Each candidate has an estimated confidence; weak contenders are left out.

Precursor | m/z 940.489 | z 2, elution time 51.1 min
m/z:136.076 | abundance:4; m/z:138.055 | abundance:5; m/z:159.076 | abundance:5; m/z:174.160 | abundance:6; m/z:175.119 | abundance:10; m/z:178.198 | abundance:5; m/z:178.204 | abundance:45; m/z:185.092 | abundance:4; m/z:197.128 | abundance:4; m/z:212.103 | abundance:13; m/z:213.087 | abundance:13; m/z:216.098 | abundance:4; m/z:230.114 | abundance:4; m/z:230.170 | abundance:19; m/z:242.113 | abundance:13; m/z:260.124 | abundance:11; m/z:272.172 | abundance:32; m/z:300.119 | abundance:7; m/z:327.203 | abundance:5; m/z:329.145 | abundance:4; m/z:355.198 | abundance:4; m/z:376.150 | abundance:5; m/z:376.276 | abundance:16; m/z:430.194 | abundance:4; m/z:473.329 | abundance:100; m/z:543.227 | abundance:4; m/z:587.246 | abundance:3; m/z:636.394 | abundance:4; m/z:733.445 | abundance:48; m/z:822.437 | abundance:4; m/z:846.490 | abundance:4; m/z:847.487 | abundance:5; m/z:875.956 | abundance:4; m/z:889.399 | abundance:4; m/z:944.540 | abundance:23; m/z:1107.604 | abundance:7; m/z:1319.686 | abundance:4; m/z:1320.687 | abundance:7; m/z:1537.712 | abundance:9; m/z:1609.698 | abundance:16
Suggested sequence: TGTITSPDYPNPYPK[TMT6plex]
Chance of being right: 99%
Mods: a TMT 6/10/11-plex tag on K15; Formula: C83[13C]4H131N18[15N]O27; Theoretical neutral mass: 1878.9566 Da; Intensity explained: 64%; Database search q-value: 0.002; Source protein: Mannan-binding lectin serine protease 1 (Masp1, P98064); Organism: Mus musculus; Residues whose order the peaks leave open: T1-G2, I4-S6, P7-D8
Labelled peaks:
ion	m/z
y_2	473.329
y_4	733.445
y_6	944.540
intact tag	230.170
y_1	376.276
b_3-H2O	242.113
int. PD	213.087
int. PN	212.103
b_3	260.124
int. SPD	300.119
y_7	1107.604
y_5	847.487
b_2	159.076
int. PDY	376.150
y_9	1319.686
y_3	636.394
b_4-H2O	355.198
imm. Y	136.076
int. SP	185.092
int. PDYPN	587.246

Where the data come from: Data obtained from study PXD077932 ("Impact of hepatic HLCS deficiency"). Organism of origin: Mus musculus. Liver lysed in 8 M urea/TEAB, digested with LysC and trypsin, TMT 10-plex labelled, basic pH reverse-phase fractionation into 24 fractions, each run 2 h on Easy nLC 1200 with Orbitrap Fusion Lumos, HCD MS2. Recorded for this sample: run type: fraction series; material: liver; genotype: Hlcs floxed; time: 24 h fasted; tmt mix: eGFP-injected control and iCre-injected Hlcs liver knockout; fraction: 19. The digesting enzyme was trypsin. Spectra were acquired by HCD fragmentation; the instrument was Orbitrap Fusion Lumos.